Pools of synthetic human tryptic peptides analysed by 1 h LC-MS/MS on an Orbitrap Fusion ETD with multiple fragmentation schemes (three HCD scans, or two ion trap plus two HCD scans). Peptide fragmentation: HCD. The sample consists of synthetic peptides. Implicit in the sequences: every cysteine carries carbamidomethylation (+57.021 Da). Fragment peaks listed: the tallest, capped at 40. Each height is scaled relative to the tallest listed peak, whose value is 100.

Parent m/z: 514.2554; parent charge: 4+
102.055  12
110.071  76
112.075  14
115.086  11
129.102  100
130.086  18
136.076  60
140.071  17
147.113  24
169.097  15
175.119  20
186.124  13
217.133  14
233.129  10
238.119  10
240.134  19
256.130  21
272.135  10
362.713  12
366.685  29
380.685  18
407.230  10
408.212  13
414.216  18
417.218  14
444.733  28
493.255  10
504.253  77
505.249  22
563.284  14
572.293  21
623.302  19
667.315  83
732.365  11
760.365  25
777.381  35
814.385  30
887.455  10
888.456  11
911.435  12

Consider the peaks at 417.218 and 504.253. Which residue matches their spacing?
Measured gap 87.035 versus residue mass 87.032: a match to serine (S).

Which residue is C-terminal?
Arginine (R)

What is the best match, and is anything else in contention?
HRQGSGHKPASPFYSQNR
Conf.: very strong

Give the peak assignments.
ion	m/z
imm H	110.07
imm Y	136.08
PA internal	169.10
y(1)	175.12
PAS-H2O internal	238.12
PAS internal	256.13
y(2)-NH3	272.14
b(7)^2	380.69
b(12)^3	414.22
y(3)	417.22
b(8)^2	444.73
b(9)^2	493.26
y(4)	504.25
b(11)-H2O^2	563.28
b(11)^2	572.29
b(6)	623.30
y(5)	667.32
a(7)	732.37
b(7)	760.37
y(6)	814.39
b(8)	888.46
y(7)	911.44

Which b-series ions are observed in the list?
b6, b7, b8, b9, b11 and b12.

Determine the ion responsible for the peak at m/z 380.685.
Ion: b(7)^2. m/z: 380.685. Corresponds to the first 7 residues (HRQGSGH), charge 2+.